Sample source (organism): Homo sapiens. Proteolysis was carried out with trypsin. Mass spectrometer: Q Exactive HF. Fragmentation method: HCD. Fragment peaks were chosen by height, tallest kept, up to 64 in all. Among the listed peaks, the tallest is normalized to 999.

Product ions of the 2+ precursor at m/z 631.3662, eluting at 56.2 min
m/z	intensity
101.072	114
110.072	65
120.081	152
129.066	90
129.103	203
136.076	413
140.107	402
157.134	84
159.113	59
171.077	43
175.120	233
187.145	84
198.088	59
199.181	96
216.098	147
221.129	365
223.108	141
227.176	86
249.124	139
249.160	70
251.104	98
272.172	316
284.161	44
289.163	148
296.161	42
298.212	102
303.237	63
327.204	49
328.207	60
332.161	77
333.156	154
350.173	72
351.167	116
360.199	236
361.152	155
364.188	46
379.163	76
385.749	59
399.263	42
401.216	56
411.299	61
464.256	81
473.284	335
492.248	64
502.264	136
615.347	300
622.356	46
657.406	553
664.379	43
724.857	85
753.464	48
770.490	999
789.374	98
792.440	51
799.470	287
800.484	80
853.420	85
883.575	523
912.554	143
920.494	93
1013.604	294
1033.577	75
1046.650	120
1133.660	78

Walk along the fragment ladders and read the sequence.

Precursor m/z = 631.3662, charge = 2+, neutral mass = 1260.718 Da.

Start at 19.018 (water plus a proton) and follow the y series from the C-terminus:
y1 175.120: +156.102 = R
y2 289.163: +114.043 = N
y3 360.199: +71.036 = A
y4 473.284: +113.085 = L/I
y? 657.406: +184.122 = a gap (could be A + L/I, in either order)
y? 770.490: +113.084 = L/I
y? 883.575: +113.085 = L/I
y? 1133.660: +250.085 = a gap (could be C + F, or S + Y, in either order)
Final y -> MH+: 128.07 = a gap (could be Q, or A + G, in either order)

b series, N-terminal end first, starting from the mass of a proton (1.007):
b? 129.066: +128.059 = a gap (could be Q, or A + G, in either order)
b? 216.098: +87.032 = S
b? 379.163: +163.065 = Y
b? 492.248: +113.085 = L/I

Partial sequence: <128.059>SYLL<184.122>LANR. Mass does not tell L from I, so L stands for either.

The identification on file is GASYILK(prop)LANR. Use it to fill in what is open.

128.059 Da is GA, whose residues add up to 128.059.
184.122 Da is K(prop), whose residues add up to 184.121.
Total: 1260.719 Da calculated, 1260.718 Da from the precursor.

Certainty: very likely
Ions assigned: 101.072 [a2]; 129.066 [b2]; 136.076 [Y immonium]; 175.120 [y1]; 198.088 [b3-18]; 199.181 [internal IL-28]; 216.098 [b3]; 223.108 [internal SY-28]; 227.176 [internal IL]; 251.104 [internal SY]; 289.163 [y2]; 298.212 [internal LK(prop)]; 351.167 [a4]; 360.199 [y3]; 361.152 [b4-18]; 364.188 [internal SYI]; 379.163 [b4]; 385.749 [y6^2+]; 411.299 [internal ILK(prop)]; 473.284 [y4]; 492.248 [b5]; 657.406 [y5]; 753.464 [y6-17]; 770.490 [y6]; 883.575 [y7]; 1133.660 [y9]